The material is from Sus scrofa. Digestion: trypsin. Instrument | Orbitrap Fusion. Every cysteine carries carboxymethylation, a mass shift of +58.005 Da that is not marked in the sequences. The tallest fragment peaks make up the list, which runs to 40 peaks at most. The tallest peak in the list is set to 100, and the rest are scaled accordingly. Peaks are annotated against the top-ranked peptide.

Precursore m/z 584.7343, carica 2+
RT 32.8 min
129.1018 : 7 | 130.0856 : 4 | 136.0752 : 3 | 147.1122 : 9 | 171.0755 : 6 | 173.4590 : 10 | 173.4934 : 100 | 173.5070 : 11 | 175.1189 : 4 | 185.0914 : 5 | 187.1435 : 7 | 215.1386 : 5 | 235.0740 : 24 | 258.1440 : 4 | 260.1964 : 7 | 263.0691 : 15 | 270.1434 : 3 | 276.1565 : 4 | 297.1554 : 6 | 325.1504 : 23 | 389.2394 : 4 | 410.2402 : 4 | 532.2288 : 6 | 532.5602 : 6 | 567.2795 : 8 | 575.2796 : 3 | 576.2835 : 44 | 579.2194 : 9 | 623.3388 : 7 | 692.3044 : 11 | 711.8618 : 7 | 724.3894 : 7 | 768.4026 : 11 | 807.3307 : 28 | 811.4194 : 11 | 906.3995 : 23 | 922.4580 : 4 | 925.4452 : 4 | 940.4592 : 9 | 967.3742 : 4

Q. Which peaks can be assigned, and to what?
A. 175.1189 is y1 +R | 579.2194 is y4 +NEC | 692.3044 is y5 +I | 807.3307 is y6 +D | 906.3995 is y7 +V | 263.0691 is b2 +TC | 235.0740 is a2

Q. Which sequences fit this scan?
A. TCVDINECR, near certain, 99%
Likely interfering peptide: QTESTSFLEK, charge 2, m/z 585.29; its peaks: 147.1122 is y1 | 276.1565 is y2 | 389.2394 is y3 | 623.3388 is y5 | 724.3894 is y6 | 811.4194 is y7 | 940.4592 is y8